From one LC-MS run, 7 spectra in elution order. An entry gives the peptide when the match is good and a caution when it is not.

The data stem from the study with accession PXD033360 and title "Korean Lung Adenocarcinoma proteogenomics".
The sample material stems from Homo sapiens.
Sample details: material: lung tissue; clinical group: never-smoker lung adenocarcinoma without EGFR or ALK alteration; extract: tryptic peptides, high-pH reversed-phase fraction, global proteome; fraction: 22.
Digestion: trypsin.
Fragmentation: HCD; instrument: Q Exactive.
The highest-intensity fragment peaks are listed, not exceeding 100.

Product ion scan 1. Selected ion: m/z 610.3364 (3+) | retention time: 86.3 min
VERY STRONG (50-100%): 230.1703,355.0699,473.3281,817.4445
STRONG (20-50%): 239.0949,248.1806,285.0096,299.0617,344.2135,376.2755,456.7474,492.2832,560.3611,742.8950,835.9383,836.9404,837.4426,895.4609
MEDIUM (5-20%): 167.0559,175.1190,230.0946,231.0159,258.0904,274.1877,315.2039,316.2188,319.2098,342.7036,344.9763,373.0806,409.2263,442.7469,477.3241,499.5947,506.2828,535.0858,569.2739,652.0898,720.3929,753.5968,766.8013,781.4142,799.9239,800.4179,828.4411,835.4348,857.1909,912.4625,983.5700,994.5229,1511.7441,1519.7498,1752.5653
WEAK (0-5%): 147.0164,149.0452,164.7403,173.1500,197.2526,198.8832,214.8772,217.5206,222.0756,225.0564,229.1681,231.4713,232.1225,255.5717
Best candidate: [TMT6plex]-NPSRNNVPC[Carbamidomethyl]SPK[TMT6plex] picked at isotope +1 - 99%
Modified residues: a TMT 6/10/11-plex tag on the N-terminus, carbamidomethylation on C9 and a TMT 6/10/11-plex tag on K12
Peak annotations: y1 = 376.2755; y2 = 473.3281; y3 = 560.3611; y4 = 720.3929; y5 = 817.4445; y5^2+ = 409.2263; y11^2+ = 742.8950; b1 = 344.2135; b4^2+ = 342.7036; b6^2+ = 456.7474; b7^2+ = 506.2828; y5-NH3 = 800.4179; b5-NH3 = 781.4142; b6-NH3 = 895.4609; b7-NH3 = 994.5229; a1 = 316.2188; intact tag = 230.1703

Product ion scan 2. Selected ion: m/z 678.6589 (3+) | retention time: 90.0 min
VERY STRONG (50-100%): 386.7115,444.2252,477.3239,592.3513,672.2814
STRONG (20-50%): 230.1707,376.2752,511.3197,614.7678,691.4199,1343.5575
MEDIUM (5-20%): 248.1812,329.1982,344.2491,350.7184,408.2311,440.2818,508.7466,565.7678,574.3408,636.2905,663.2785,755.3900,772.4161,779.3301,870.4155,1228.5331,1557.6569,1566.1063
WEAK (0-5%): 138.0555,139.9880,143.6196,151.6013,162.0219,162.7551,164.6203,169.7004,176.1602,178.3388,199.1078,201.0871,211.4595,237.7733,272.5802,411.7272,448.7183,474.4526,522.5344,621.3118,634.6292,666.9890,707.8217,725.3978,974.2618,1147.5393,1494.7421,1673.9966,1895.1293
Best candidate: [TMT6plex]-RAAEDDED[Dehydrated]DDVDTK[TMT6plex] - 45% / [TMT6plex]-RAAEDDEDD[Dehydrated]DVDTK[TMT6plex] - 40%
Too few site-determining ions to place the modification firmly.
Peak annotations for the first candidate: y1 = 376.2752; y2 = 477.3239; y3 = 592.3513; y4 = 691.4199; y8 = 1147.5393; b4^2+ = 329.1982; b5 = 772.4161; b5^2+ = 386.7115; b6^2+ = 444.2252; b7^2+ = 508.7466; b9 = 1228.5331; b9^2+ = 614.7678; b10 = 1343.5575; b10^2+ = 672.2814; b12 = 1557.6569; b12^2+ = 779.3301; y3-H2O = 574.3408; b2-NH3 = 440.2818; b3-NH3 = 511.3197; b5-NH3 = 755.3900; b6-NH3 = 870.4155; b10-H2O^2+ = 663.2785; int(AE) = 201.0871; intact tag = 230.1707

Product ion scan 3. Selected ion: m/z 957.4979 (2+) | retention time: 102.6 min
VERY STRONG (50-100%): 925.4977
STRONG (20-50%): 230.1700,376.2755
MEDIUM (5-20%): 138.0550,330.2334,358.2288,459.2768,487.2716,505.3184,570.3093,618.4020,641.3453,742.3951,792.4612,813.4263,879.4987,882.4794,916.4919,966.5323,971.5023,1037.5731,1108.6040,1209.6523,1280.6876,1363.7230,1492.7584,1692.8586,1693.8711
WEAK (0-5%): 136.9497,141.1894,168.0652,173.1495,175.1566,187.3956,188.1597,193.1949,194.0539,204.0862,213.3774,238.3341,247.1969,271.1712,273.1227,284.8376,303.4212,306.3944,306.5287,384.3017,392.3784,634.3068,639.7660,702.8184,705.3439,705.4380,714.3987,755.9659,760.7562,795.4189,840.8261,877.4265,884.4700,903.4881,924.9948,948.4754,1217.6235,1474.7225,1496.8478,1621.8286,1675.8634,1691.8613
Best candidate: [TMT6plex]-QEM[Oxidation]ATAASSSSLEK[TMT6plex] - 99%
Modified residues: a TMT 6/10/11-plex tag on the N-terminus, oxidation on M3 and a TMT 6/10/11-plex tag on K14
Peak annotations: y1 = 376.2755; y2 = 505.3184; y3 = 618.4020; y4 = 705.4380; y5 = 792.4612; y6 = 879.4987; y7 = 966.5323; y8 = 1037.5731; y9 = 1108.6040; y10 = 1209.6523; y11 = 1280.6876; b1 = 358.2288; b2 = 487.2716; b3 = 634.3068; b4 = 705.3439; b6 = 877.4265; y12-CH4SO = 1363.7230; b3-CH4SO = 570.3093; b4-CH4SO = 641.3453; b5-CH4SO = 742.3951; b6-CH4SO = 813.4263; b7-CH4SO = 884.4700; b8-CH4SO = 971.5023; b13-CH4SO = 1474.7225; a1 = 330.2334; a2 = 459.2768; parent-CH4SO^2+ = 925.4977; intact tag = 230.1700

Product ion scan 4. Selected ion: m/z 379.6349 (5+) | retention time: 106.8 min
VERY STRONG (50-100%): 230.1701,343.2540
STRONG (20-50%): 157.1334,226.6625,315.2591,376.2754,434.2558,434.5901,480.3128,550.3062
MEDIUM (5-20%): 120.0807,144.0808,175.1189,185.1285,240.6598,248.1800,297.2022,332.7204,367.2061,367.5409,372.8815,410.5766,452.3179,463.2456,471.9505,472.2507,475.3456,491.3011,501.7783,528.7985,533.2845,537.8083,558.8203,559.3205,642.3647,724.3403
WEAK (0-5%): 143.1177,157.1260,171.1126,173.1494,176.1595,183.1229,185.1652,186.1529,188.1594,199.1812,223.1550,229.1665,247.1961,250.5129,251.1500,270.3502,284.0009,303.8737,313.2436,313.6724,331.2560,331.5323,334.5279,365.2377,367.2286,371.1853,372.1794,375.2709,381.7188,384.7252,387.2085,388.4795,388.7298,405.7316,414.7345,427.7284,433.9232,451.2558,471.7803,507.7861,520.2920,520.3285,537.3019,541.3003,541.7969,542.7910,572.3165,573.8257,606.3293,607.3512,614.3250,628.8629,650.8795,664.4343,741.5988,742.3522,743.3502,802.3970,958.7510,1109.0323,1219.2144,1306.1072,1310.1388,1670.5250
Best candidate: [TMT6plex]-LHLAIPTRRDDK[TMT6plex] picked at isotope +1 - 99%
Modified residues: a TMT 6/10/11-plex tag on the N-terminus and a TMT 6/10/11-plex tag on K12
Peak annotations: y1 = 376.2754; y2 = 491.3011; y3 = 606.3293; y4^2+ = 381.7188; y7^2+ = 558.8203; y7^3+ = 372.8815; y8^3+ = 410.5766; y9^2+ = 650.8795; y9^3+ = 434.2558; y10^3+ = 471.9505; b1 = 343.2540; b2 = 480.3128; b2^2+ = 240.6598; b3^2+ = 297.2022; b4 = 664.4343; b4^2+ = 332.7204; y5-NH3^2+ = 451.2558; y6-NH3^2+ = 501.7783; y7-NH3^2+ = 550.3062; y9-NH3^2+ = 642.3647; a1 = 315.2591; a2 = 452.3179; int(LA-CO) = 157.1334; int(LA) = 185.1285; int(HL-CO) = 223.1550; int(HL) = 251.1500; intact tag = 230.1701; y9^3+ 13C = 434.5901; y7^2+ 13C = 559.3205

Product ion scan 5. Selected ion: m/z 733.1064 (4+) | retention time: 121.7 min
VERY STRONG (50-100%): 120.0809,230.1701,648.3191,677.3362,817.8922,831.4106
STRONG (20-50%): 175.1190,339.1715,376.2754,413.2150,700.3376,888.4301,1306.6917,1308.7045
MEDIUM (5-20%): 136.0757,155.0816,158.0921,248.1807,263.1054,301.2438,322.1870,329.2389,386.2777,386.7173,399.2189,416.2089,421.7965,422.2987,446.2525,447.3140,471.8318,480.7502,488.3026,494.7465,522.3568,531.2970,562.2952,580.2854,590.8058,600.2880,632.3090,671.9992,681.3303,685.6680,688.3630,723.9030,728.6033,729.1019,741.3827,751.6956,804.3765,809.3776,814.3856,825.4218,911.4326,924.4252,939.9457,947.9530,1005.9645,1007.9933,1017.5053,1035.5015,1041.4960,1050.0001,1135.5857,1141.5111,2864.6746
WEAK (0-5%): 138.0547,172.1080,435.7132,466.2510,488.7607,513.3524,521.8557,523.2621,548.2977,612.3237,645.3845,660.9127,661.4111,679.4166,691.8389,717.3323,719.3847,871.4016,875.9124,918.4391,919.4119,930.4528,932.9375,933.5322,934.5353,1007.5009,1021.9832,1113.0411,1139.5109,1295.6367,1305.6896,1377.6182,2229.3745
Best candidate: [TMT6plex]-SGRGGNFGFGDSR[Dimethyl]GGGGNFGPGPGSNFR - 30%
Peak annotations: y1 = 175.1190; y2 = 322.1870; y4 = 523.2621; y5 = 580.2854; y6 = 677.3362; y6^2+ = 339.1715; y8 = 831.4106; y8^2+ = 416.2089; y9 = 888.4301; y10 = 1035.5015; y15 = 1377.6182; b18^2+ = 947.9530; b19^3+ = 681.3303; b20^2+ = 1050.0001; b20^3+ = 700.3376; b22^3+ = 751.6956; y1-NH3 = 158.0921; y7-NH3 = 717.3323; y8-NH3 = 814.3856; y9-NH3 = 871.4016; y9-H2O^2+ = 435.7132; b6-NH3 = 741.3827; b20-NH3^2+ = 1041.4960; parent-H2O^4+ = 728.6033; imm F = 120.0809; intact tag = 230.1701

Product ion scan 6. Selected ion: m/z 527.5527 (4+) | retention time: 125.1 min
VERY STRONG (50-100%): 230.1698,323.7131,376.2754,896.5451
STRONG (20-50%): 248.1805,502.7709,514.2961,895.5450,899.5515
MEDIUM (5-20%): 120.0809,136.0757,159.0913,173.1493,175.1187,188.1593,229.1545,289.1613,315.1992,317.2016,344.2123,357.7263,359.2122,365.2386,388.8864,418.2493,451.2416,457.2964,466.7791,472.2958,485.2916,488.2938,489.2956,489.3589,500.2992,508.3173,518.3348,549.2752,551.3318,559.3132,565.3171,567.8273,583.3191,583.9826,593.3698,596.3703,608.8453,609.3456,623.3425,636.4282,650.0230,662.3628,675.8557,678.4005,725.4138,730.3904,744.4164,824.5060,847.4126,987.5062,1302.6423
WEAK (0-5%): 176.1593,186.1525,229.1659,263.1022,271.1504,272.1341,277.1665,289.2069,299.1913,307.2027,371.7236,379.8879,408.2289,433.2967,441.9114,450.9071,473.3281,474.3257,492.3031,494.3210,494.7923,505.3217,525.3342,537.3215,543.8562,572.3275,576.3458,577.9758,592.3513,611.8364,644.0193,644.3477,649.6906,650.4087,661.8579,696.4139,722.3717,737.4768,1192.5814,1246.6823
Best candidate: [TMT6plex]-NLREFDLQVDNRK[TMT6plex] picked at isotope +2 - 99%
Modified residues: a TMT 6/10/11-plex tag on the N-terminus and a TMT 6/10/11-plex tag on K13
Peak annotations: y1 = 376.2754; y3^2+ = 323.7131; y6^2+ = 494.7923; y7^2+ = 551.3318; y8^2+ = 608.8453; b1 = 344.2123; b2 = 457.2964; b3^2+ = 307.2027; b4^2+ = 371.7236; b6^2+ = 502.7709; b7^2+ = 559.3132; b8^2+ = 623.3425; b10^2+ = 730.3904; y3-NH3^2+ = 315.1992; y4-NH3 = 744.4164; b3-NH3 = 596.3703; b4-NH3 = 725.4138; b6-NH3 = 987.5062; imm F = 120.0809; intact tag = 230.1698; y8^2+ 13C = 609.3456

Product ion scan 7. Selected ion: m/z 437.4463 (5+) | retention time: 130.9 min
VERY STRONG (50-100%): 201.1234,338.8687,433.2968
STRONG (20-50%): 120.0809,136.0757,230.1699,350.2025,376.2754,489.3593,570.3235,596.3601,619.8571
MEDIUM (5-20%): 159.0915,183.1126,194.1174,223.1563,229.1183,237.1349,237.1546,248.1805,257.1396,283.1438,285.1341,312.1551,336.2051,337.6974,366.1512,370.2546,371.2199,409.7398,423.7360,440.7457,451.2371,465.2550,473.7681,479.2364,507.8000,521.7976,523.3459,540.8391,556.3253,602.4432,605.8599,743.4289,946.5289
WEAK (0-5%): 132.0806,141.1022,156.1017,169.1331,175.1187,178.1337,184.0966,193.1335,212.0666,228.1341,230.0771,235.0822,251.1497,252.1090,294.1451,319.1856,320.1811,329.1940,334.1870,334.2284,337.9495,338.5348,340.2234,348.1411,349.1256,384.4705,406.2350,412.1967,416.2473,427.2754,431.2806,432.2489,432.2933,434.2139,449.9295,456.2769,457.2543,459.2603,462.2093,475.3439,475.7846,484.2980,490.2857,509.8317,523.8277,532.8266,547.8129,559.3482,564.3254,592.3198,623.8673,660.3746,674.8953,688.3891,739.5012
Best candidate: [TMT6plex]-SRPEFM[Oxidation]LPVHFYGK[TMT6plex] picked at isotope +1 - 95%
Modified residues: a TMT 6/10/11-plex tag on the N-terminus, oxidation on M6 and a TMT 6/10/11-plex tag on K14
Peak annotations: y1 = 376.2754; y2 = 433.2968; y3 = 596.3601; y4 = 743.4289; y5^2+ = 440.7457; y6^2+ = 490.2857; b2^2+ = 237.1546; b4^2+ = 350.2025; b5^2+ = 423.7360; b2-NH3 = 456.2769; int(PVH) = 334.1870; imm F = 120.0809; imm Y = 136.0757; intact tag = 230.1699